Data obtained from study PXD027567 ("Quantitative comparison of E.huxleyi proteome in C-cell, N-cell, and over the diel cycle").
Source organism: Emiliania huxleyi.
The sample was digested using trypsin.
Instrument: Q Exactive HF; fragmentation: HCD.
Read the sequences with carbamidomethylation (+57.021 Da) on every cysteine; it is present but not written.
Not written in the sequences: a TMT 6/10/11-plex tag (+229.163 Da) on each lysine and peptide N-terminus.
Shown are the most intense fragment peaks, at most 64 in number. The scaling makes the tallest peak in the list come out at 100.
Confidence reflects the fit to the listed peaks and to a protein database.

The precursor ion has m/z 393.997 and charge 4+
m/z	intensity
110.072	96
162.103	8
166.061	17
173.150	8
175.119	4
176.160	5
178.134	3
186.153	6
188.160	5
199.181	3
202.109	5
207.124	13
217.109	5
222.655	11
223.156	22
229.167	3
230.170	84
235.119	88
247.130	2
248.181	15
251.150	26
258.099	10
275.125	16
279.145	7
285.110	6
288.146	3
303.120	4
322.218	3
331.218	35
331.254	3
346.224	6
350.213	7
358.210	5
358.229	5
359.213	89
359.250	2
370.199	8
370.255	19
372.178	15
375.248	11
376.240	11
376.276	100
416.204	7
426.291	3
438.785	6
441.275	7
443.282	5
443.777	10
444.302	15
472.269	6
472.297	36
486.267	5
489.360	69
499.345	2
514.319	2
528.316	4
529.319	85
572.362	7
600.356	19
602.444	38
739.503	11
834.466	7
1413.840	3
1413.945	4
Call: EIGAPHHLLK
Confidence: 99%
Mods: only the fixed ones
Explained intensity: 79%
Bonds covered: 9 of 9
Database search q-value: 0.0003
From protein: pyridoxal 5'-phosphate synthase (glutamine hydrolyzing) (EMIHUDRAFT_426056, R1BXE3)
Residues: 189-198
Protein's organism: Emiliania huxleyi
Measured neutral mass: 1571.959 Da
Residues the ladder does not order: none
Peak assignments: 376.276 -> y1, 489.360 -> y2, 602.444 -> y3, 739.503 -> y4, 370.255 -> y4^2, 438.785 -> y5^2, 359.213 -> b1, 472.297 -> b2, 529.319 -> b3, 600.356 -> b4, 834.466 -> b6, 486.267 -> b7^2, 359.250 -> y1-NH3, 514.319 -> y7-NH3^2, 331.218 -> a1, 444.302 -> a2, 572.362 -> a4, 207.124 -> int(PH-CO), 223.156 -> int(HL-CO), 235.119 -> int(PH), 247.130 -> int(HH-CO), 251.150 -> int(HL), 275.125 -> int(HH), 372.178 -> int(PHH), 110.072 -> imm(H), 230.170 -> tag ion